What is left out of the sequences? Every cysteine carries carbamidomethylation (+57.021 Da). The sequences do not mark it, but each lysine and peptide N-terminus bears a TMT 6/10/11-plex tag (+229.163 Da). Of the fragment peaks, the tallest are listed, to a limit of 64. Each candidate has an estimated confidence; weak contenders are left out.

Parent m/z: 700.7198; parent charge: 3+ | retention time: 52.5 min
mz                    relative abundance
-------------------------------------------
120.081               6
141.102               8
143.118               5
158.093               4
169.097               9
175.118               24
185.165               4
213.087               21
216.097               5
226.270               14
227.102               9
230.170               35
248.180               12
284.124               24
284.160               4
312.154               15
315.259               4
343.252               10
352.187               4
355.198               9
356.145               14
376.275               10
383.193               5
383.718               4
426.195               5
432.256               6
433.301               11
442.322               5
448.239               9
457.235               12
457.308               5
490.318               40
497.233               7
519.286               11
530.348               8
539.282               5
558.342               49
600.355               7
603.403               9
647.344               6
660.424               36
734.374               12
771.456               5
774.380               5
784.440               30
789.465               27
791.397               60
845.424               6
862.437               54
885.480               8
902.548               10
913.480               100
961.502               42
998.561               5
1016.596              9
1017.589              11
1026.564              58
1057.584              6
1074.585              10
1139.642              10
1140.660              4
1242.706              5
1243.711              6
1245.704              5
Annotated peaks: 175.118 is y1 | 432.256 is y4 | 519.286 is y5 | 647.344 is y6 | 734.374 is y7 | 791.397 is y8 | 862.437 is y9 | 961.502 is y10 | 1074.585 is y11 | 343.252 is b1 | 558.342 is b3 | 784.440 is b5 | 913.480 is b6 | 1026.564 is b7 | 1139.642 is b8 | 158.093 is y1-NH3 | 315.259 is a1 | 530.348 is a3 | 885.480 is a6 | 998.561 is a7 | 216.097 is internal NT | 227.102 is internal PE | 356.145 is internal PEE | 230.170 is intact tag
Candidate: LNTPEELIVAGSQSGSIR
Estimated probability: 0.99
Other contenders: none in contention
Precursor mass error: -2.4 ppm
Intensity explained: 59%
Bond coverage: 13 of 17
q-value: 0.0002
Organism: Homo sapiens
Neutral mass: 2099.138 Da
Residues the ladder does not order: N2-T3, P4-E5, G15-I17

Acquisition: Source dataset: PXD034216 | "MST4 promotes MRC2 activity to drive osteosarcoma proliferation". Derived from Homo sapiens. Experimental condition: strain: SaOS-2; material: osteosarcoma cells; tmt mix: MST4 overexpression and empty vector control, three replicates each. Proteins were subjected to digestion with trypsin. Instrument: Orbitrap Fusion, HCD.